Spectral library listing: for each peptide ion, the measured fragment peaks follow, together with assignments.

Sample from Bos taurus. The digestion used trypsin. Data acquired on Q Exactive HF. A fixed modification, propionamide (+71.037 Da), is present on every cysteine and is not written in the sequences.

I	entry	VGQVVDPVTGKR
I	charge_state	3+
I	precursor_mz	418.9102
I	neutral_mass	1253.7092
#m/z	RA	ion
101.0711	100	Imm-Q
101.8086	18
120.0814	30
120.4281	18
128.6165	22
129.0660	46
129.1019	48	a2
136.0757	25
149.0229	31
157.0974	39	b2
175.1184	49	y1
186.0876	78	int(GQ)
212.9679	77
215.1025	20	int(VD)
285.1559	35	b3
313.2459	21
329.2040	65	y6++
386.7127	21	y7++
424.2121	22
461.2787	52	y4
657.4044	100	y6
708.3542	45
871.4952	38	y8
END
Probability correct: 0.99

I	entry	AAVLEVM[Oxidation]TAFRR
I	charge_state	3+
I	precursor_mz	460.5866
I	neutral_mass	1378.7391
#m/z	RA	ion
95.5328	11
102.0553	17	Imm-E
115.0866	59	a2
120.0809	52	Imm-F
129.1024	33
130.0857	12
140.4148	11
143.0815	71	b2
143.1184	14
147.1129	13
175.1189	41	y1
185.1645	28	int(VL-CO)
197.1285	17
201.1245	20
212.5828	15
212.9688	24
213.1605	17	int(VL)
216.1231	35
242.1493	21	b3
243.1324	16	int(LE)
246.1337	35
271.1711	12
303.5698	16
401.4792	12
448.7412	29	y7++
472.2611	13
481.2659	78	y8-CH4SO++
513.2625	67	y8++
537.8046	84	y9-CH4SO++
569.8039	100	y9++
587.3400	92	y10-CH4SO++
619.3381	60	y10++
654.8612	13	y11++
END
Probability correct: 0.99

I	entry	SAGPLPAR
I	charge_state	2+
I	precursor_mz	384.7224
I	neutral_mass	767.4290
#m/z	RA	ion
56.0502	3
56.4055	2
57.2497	2
60.0451	5	a1
68.1579	2
70.0657	18	Imm-P
72.0814	25
74.0605	5
84.0447	8
84.0813	17
86.0969	45	Imm-L/I
87.0557	5
88.0397	7
94.6935	2
101.0712	6
102.0552	5
110.0717	8
112.0874	5	Imm-R-NH3
116.0711	7
120.0811	100
120.1548	2
127.0864	4
127.1507	2
129.1025	24
130.0864	4
131.0815	24	a2
136.0756	19
139.8559	3
143.1171	3
147.1130	13
155.0815	16
157.1334	3
159.0772	18	b2
171.0769	4
175.1192	26	y1
183.1495	6
191.1178	3
199.1807	4
201.1233	31
211.1431	4
212.9758	7
216.0970	3	b3
216.6575	2
217.0972	6
229.1186	5
235.1075	10
240.1722	3
258.1456	4
259.0932	3
263.1022	4
268.1650	7	int(GPL)
272.1714	6
276.1550	3
277.1760	11	y5++
280.1408	6
303.5600	3
305.6866	6	y6++
329.6928	2
330.1977	3
343.2084	32	y3
363.1875	8
375.2016	5
393.2248	5
456.2924	8	y4
474.2173	3
488.2346	4
506.2459	11
539.3313	10
552.3176	3
553.3445	8	y5
593.3495	3
610.3700	15	y6
621.2751	17
702.2911	2
746.4037	3
754.9384	2
END
Probability correct: 0.98

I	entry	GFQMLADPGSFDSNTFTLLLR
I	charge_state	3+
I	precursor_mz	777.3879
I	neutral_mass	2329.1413
#m/z	RA	ion
165.9870	5
175.1187	26	y1
177.1023	27	a2
185.0923	10
185.1284	8	int(LA)
199.1814	8
205.0976	19	b2
212.1008	6
212.9626	19
217.1375	11	int(ML-CO)
242.1129	14	int(PGS)
245.1313	7	int(ML)
249.1227	6	int(TF)
271.1270	11
288.2021	20	y2
299.1234	100
303.5670	6
333.1553	52	b3
339.1266	7
342.2046	12
361.1829	9
384.2132	9
401.2224	8
401.2879	18	y3
412.2064	67
439.0465	7
457.7577	12
464.1938	11	b4
475.2587	11
504.2078	28	int(PGSFD)
514.3698	15	y4
525.2883	7
559.2597	7
573.2240	7
577.2787	14	b5
604.3024	11
615.4205	39	y5
648.3163	9	b6
717.3853	10
762.4863	38	y6
775.4037	17	y14-H2O++
784.4058	34	y14++
863.5330	22	y7
913.5046	87
977.5662	14	y8
1028.5310	58
1029.5369	71
1047.5819	12	y9-NH3
1064.6025	28	y9
1141.6130	17
1142.6118	31
1162.6110	10	y10-NH3
1179.6360	19	y10
1309.6477	8
1326.6998	15	y11
1567.8462	10
END
Probability correct: 0.99

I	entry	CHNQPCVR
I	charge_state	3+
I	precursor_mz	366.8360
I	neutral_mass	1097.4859
#m/z	RA	ion
84.0449	45	Imm-Q-NH3
84.0812	68
86.0603	7
86.0968	100
87.0557	6	Imm-N
88.0396	6
101.0713	19	Imm-Q
101.1077	5
102.0552	7
104.0168	48
110.0716	45	Imm-H
114.0552	16
115.0868	5
126.0549	5
129.1024	72
130.0323	8
130.0865	25
134.9933	4
136.0757	6
143.1176	9
147.0586	20	a1
147.1127	42
158.0921	5	y1-NH3
164.0819	6
171.1492	7
175.1190	38	y1
183.1129	8
183.1488	19
187.1440	12
192.0773	13
195.0876	16
201.1234	12
204.1339	7
211.1438	13
212.9727	10
213.5809	5	b3++
215.1395	19
218.1499	26
222.0949	25
223.0823	27
230.0952	13
241.0762	5
243.1334	17
245.6195	17
248.1064	57
262.1516	6
263.6142	5
272.1063	5
273.1469	32	y4++
274.1874	45	y2
295.0835	6
295.1133	9
301.6744	19
303.6260	13
307.6386	6
310.6793	47
312.1123	43	b2
316.6463	16
323.1463	6
324.1604	5
329.1527	8
330.6535	11
349.1601	5
357.6652	9
357.7338	6
359.1379	13
376.6783	6
377.1431	15
377.1925	7
386.1457	15
408.1511	6
409.1287	7	b3-NH3
426.1537	22	b3
431.2064	6	y3-NH3
443.1812	23
448.2331	56	y3
459.6986	5
472.2202	4
481.2197	7
490.2316	32
492.2474	8
497.1980	9
505.2328	7
505.7222	6
510.2547	11
515.1890	27
518.2634	7
520.1620	4
523.2994	41
534.2456	7
537.1884	4	b4-NH3
545.2874	52	y4
554.2151	15	b4
586.2258	5
603.3913	5
620.2502	10
620.3531	7
632.2863	5
656.3168	7	y5-NH3
770.3640	8	y6-NH3
END
Probability correct: 0.99